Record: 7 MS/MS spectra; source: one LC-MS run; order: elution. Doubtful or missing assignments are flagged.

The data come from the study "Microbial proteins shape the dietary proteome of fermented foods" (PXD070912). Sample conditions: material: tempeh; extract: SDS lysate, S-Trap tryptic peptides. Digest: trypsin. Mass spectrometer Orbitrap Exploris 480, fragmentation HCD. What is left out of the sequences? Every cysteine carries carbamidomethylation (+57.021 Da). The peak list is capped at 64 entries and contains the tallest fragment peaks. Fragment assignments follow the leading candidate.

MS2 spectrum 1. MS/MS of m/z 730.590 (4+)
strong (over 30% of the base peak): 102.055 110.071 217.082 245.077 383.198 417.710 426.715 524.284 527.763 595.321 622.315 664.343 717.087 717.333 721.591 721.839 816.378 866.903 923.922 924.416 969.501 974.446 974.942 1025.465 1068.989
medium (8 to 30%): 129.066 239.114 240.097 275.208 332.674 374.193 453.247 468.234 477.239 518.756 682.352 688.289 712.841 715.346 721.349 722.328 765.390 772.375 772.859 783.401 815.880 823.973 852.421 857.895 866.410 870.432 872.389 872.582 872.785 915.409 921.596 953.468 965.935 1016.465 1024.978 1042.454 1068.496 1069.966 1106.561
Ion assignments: 275.208 = y2 | 969.501 = y8 | 1106.561 = y9 | 622.315 = y10^2+ | 715.346 = y12^2+ | 477.239 = y12^3+ | 772.859 = y13^2+ | 816.378 = y14^2+ | 866.903 = y15^2+ | 924.416 = y16^2+ | 974.942 = y17^2+ | 1025.465 = y18^2+ | 1068.989 = y19^2+ | 239.114 = b2 | 453.247 = b4 | 524.284 = b5 | 595.321 = b6 | 682.352 = b7 | 783.401 = b8 | 870.432 = b9 | 857.895 = y15-H2O^2+ | 915.409 = y16-H2O^2+ | 965.935 = y17-H2O^2+ | 1016.465 = y18-H2O^2+ | 664.343 = b7-H2O | 332.674 = b7-H2O^2+ | 765.390 = b8-H2O | 383.198 = b8-H2O^2+ | 852.421 = b9-H2O | 426.715 = b9-H2O^2+ | 953.468 = b10-H2O | 527.763 = b11-H2O^2+ | 217.082 = internal-TD | 102.055 = immonium E | 110.071 = immonium H
Assignment: HTTIAASTSTTDTSDAN(+0.98)HHPTTEHEKK
Chance of being right: 95%

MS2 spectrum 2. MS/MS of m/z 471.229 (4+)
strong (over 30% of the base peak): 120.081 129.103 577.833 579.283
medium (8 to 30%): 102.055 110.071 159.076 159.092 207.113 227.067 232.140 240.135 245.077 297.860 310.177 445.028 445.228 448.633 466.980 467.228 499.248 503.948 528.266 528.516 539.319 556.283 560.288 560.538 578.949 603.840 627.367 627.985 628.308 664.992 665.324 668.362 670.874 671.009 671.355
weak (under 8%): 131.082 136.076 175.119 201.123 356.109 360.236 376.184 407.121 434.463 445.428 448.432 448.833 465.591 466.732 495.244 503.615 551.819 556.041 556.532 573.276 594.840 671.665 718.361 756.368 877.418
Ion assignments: 175.119 = y1 | 232.140 = y2 | 360.236 = y3 | 495.244 = y8^2+ | 376.184 = y9^3+ | 578.949 = y14^3+ | 434.463 = y14^4+ | 756.368 = b6 | 466.732 = p-H2O^4+ | 102.055 = immonium E | 110.071 = immonium H | 120.081 = immonium F | 159.092 = immonium W | 466.980 = p-H2O^4+ isotope | 467.228 = p-H2O^4+ 2nd isotope | 579.283 = y14^3+ isotope
Assignment: FPRPEEHEGEQWKGR
Chance of being right: 65%

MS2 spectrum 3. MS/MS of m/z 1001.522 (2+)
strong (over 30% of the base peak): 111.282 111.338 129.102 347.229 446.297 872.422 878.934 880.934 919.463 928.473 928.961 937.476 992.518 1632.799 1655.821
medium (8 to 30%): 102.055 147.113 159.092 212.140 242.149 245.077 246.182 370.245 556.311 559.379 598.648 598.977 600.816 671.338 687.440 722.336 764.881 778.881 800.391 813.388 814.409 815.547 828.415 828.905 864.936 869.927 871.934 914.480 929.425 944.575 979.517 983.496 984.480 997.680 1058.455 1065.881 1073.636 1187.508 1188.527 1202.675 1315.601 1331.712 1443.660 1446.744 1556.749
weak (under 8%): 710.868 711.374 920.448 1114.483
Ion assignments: 147.113 = y1 | 246.182 = y2 | 347.229 = y3 | 446.297 = y4 | 559.379 = y5 | 687.440 = y7 | 815.547 = y8 | 944.575 = y9 | 1073.636 = y10 | 1202.675 = y11 | 1331.712 = y12 | 1446.744 = y13 | 1632.799 = y15 | 880.934 = y16^2+ | 937.476 = y17^2+ | 370.245 = b3 | 556.311 = b5 | 671.338 = b6 | 800.391 = b7 | 929.425 = b8 | 1058.455 = b9 | 1187.508 = b10 | 1315.601 = b11 | 1443.660 = b13 | 722.336 = b13^2+ | 1556.749 = b14 | 778.881 = b14^2+ | 1655.821 = b15 | 828.415 = b15^2+ | 878.934 = b16^2+ | 928.473 = b17^2+ | 129.102 = y1-H2O | 871.934 = y16-H2O^2+ | 872.422 = y16-NH3^2+ | 928.961 = y17-NH3^2+ | 869.927 = b16-H2O^2+ | 919.463 = b17-H2O^2+ | 992.518 = p-H2O^2+ | 242.149 = internal-LQ | 245.077 = internal-EN(+0.98) | 102.055 = immonium E
Assignment: KLQGEN(+0.98)EEEEKGAIVTVK
Chance of being right: 99%

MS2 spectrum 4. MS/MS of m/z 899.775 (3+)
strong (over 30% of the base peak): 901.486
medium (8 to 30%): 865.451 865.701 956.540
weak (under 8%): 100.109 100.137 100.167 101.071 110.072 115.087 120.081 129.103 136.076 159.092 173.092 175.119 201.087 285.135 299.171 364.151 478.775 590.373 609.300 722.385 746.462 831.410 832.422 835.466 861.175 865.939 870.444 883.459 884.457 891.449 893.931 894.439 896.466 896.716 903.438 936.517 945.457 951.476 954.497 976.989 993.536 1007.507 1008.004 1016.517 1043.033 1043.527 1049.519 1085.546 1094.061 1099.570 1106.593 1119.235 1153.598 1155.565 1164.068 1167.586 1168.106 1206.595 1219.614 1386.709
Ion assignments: 956.540 = y9 | 478.775 = y9^2+ | 865.451 = y18^2+ | 893.931 = y19^2+ | 951.476 = y20^2+ | 1008.004 = y21^2+ | 1043.527 = y22^2+ | 1094.061 = y23^2+ | 1167.586 = y24^2+ | 201.087 = b2 | 364.151 = b3 | 129.103 = y1-H2O | 1085.546 = y23-NH3^2+ | 173.092 = a2 | 120.081 = immonium F | 136.076 = immonium Y | 894.439 = y19^2+ isotope
Assignment: EAYFTAIDGTGADN(+0.98)SGGLPPEISSAKK
Chance of being right: 65%
Alternative assignments: EAYFTAIDGTGADNSGGLPPEISSAKK at M+1, 10%

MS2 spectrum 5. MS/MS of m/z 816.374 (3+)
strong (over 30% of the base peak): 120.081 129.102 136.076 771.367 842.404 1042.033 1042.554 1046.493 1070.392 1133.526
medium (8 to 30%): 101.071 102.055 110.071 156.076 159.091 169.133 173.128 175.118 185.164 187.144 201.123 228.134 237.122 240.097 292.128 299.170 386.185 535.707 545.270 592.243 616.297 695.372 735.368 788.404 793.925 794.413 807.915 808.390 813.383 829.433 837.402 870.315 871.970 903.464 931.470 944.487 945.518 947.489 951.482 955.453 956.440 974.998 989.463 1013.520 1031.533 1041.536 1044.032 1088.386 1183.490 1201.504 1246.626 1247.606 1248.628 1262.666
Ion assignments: 156.076 = y1 | 545.270 = y4 | 771.367 = y6 | 386.185 = y6^2+ | 842.404 = y7 | 989.463 = y8 | 1046.493 = y9 | 1133.526 = y10 | 1201.504 = b11 | 240.097 = b2-NH3 | 870.315 = b7-NH3 | 1070.392 = b10-H2O | 1183.490 = b11-H2O | 101.071 = a1 | 292.128 = internal-SGF | 616.297 = internal-PEFLE | 102.055 = immonium E | 110.071 = immonium H | 120.081 = immonium F
Assignment: QQEEENEGGSILSGFAPEFLEH
Chance of being right: 90%

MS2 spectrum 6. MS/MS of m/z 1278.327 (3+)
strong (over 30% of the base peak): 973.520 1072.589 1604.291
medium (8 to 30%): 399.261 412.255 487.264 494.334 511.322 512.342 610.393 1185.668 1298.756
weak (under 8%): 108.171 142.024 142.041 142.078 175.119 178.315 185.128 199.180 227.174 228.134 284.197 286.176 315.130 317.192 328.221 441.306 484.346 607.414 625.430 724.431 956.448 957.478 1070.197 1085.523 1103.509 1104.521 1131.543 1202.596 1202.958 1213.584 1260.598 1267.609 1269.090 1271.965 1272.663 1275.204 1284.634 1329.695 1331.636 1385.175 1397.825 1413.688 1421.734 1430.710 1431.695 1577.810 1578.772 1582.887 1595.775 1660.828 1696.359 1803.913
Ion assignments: 175.119 = y1 | 957.478 = y8 | 1085.523 = y9 | 1213.584 = y10 | 1284.634 = y11 | 1413.688 = y12 | 1385.175 = y24^2+ | 1604.291 = y28^2+ | 1660.828 = y29^2+ | 1696.359 = y30^2+ | 227.174 = b2 | 328.221 = b3 | 441.306 = b4 | 512.342 = b5 | 625.430 = b6 | 1267.609 = y11-NH3 | 1595.775 = y28-NH3^2+ | 494.334 = b5-H2O | 607.414 = b6-H2O | 199.180 = a2 | 484.346 = a5 | 286.176 = internal-TLA | 399.261 = internal-ITLA
Assignment: LITLAIPVNKPGRFESFFLSSTEAQQSYLQGFSR at M+1
Chance of being right: 90%

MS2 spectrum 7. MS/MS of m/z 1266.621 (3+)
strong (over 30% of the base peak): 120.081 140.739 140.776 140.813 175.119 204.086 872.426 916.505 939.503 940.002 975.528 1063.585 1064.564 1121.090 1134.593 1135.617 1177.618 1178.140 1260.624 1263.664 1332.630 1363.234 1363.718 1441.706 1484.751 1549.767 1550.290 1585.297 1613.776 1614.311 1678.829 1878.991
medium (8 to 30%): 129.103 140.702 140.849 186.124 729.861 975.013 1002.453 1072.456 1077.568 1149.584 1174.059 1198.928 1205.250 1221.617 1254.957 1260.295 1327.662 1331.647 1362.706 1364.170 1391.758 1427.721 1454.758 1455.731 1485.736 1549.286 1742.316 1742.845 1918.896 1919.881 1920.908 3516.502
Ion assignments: nothing assigned
Assignment: not identified